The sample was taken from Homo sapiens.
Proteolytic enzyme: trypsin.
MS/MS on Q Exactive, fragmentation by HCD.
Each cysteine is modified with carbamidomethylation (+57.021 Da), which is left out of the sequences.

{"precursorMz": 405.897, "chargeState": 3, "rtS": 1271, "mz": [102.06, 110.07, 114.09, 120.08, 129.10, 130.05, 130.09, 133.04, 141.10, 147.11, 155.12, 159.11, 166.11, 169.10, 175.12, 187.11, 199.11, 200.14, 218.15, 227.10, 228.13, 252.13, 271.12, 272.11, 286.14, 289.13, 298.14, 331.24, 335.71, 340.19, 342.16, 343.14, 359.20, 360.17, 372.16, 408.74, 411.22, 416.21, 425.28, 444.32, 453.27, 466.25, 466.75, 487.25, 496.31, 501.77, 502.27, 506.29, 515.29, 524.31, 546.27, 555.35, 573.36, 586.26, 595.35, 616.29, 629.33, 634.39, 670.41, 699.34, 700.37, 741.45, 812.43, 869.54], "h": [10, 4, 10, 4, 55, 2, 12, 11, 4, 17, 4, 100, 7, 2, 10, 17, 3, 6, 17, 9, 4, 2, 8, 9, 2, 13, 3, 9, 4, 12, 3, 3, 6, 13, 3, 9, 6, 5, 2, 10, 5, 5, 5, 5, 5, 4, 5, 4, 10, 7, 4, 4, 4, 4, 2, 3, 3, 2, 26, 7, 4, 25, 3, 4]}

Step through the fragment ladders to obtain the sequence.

At charge 3+, a precursor m/z of 405.897 gives a neutral mass of 1214.669 Da.

Series: y; read from: C-terminus; start: water plus a proton (19.018):
y1 147.11: +128.09 = K
y2 218.15: +71.04 = A
y3 331.24: +113.09 = L/I
y4 444.32: +113.08 = L/I
y5 573.36: +129.04 = E
y6 670.41: +97.05 = P
y7 741.45: +71.04 = A
y8 869.54: +128.09 = K
Whole peptide (MH+) minus the last y ion: 346.14 = a gap of unknown composition

Stepping through the b ions from the N-terminus, beginning from a proton (1.007):
b2 187.11: +186.10 = tentatively S + V, order unknown
b(n) 546.27: +359.16 = a gap of unknown composition

Joining the ladders at b 187.11 and y 869.54: 160.03 = C(+57.02)

Together the steps give {186.10}CKAPELLAK, with each open stretch written as its mass. L stands for leucine or isoleucine, which have the same mass.

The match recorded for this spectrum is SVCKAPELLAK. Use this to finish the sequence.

- SV: calculated 186.100, observed 186.10
Whole peptide: calculated 1214.669 Da, measured 1214.669.

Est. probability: 99%
Ion assignments: 102.06 -> immonium E, 129.10 -> y1-H2O, 130.09 -> y1-NH3, 133.04 -> immonium C(cam), 147.11 -> y1, 159.11 -> a2, 169.10 -> b2-H2O, 187.11 -> b2, 199.11 -> internal PE-CO, 200.14 -> y2-H2O, 218.15 -> y2, 227.10 -> internal PE, 289.13 -> internal CK, 298.14 -> internal APE, 331.24 -> y3, 335.71 -> y6 2+, 340.19 -> internal PEL, 360.17 -> internal CKA, 411.22 -> internal APEL, 444.32 -> y4, 453.27 -> internal PELL, 506.29 -> y9-H2O 2+, 515.29 -> y9 2+, 524.31 -> internal PELLA, 546.27 -> b5, 555.35 -> y5-H2O, 573.36 -> y5, 670.41 -> y6, 741.45 -> y7, 869.54 -> y8